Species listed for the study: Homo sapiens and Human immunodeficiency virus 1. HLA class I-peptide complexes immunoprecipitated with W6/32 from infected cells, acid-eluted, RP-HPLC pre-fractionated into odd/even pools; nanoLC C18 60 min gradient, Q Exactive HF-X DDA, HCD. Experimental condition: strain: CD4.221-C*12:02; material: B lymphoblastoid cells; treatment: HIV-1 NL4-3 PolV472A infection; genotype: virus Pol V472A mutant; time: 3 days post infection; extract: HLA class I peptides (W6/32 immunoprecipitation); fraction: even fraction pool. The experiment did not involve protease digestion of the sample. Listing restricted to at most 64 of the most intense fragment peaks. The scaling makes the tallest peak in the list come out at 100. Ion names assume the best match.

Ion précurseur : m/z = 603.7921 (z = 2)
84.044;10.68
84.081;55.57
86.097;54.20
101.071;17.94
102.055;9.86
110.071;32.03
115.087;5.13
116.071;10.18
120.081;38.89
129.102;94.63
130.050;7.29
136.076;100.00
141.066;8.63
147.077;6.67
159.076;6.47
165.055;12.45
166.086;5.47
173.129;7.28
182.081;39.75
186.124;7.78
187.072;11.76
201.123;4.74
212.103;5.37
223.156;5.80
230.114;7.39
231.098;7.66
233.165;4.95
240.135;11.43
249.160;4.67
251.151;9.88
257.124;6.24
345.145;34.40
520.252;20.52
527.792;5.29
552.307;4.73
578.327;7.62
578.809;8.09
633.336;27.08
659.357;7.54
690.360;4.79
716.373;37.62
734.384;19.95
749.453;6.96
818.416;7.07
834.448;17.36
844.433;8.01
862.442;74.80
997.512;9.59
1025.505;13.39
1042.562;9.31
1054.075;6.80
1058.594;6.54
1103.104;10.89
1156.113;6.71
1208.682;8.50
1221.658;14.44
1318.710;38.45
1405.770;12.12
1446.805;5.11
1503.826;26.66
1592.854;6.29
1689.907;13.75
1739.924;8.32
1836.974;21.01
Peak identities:
m/z 182.081: y1 +Y
m/z 345.145: y2 +Y
m/z 520.252: b4
m/z 633.336: b5 +L
m/z 734.384: b6 +T
m/z 862.442: b7 +Q
m/z 1025.505: b8 +Y
m/z 716.373: b6-H2O
m/z 844.433: b7-H2O
m/z 834.448: a7
m/z 997.512: a8
m/z 84.044: immonium E-H2O
m/z 86.097: immonium L/I
m/z 101.071: immonium Q
m/z 102.055: immonium E
m/z 136.076: immonium Y
Peptide candidates: {"RAYELTQYY": "99%"}
Error: -1.7 ppm; Backbone bonds with an ion: 5 of 8; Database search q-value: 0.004